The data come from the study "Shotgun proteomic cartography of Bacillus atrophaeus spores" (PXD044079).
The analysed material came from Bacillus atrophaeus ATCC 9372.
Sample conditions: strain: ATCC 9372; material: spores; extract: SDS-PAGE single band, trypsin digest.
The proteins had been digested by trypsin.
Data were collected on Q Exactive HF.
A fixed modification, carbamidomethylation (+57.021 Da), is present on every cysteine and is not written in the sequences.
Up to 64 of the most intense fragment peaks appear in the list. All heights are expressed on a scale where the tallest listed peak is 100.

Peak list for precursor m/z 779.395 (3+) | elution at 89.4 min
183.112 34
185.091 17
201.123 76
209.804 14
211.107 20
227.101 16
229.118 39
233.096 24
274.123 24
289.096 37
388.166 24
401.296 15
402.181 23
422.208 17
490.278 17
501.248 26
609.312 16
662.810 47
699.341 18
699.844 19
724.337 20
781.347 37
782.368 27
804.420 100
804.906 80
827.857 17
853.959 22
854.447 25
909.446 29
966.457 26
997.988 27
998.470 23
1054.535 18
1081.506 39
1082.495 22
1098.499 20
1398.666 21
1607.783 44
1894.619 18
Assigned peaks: 1081.506 [y9], 699.341 [y12^2 +STK], 804.420 [y14^2 +PI], 853.959 [y15^2 +V], 997.988 [y17^2 +CQ], 1054.535 [y18^2 +L], 229.118 [b2 +EV], 909.446 [y16-NH3^2], 211.107 [b2-H2O], 201.123 [a2], 388.166 [internal CQV], 402.181 [internal LCQ], 501.248 [internal VLCQ], 699.844 [y12^2 M+1]
Call: EVLCQVPISTKEDIDYAVEK 0.90
Modified residues: only the fixed ones | Theoretical neutral mass: 2335.1617 Da | Matched intensity: 42% | From protein: Malonate-semialdehyde dehydrogenase (iolA, A0ABN3ZG03)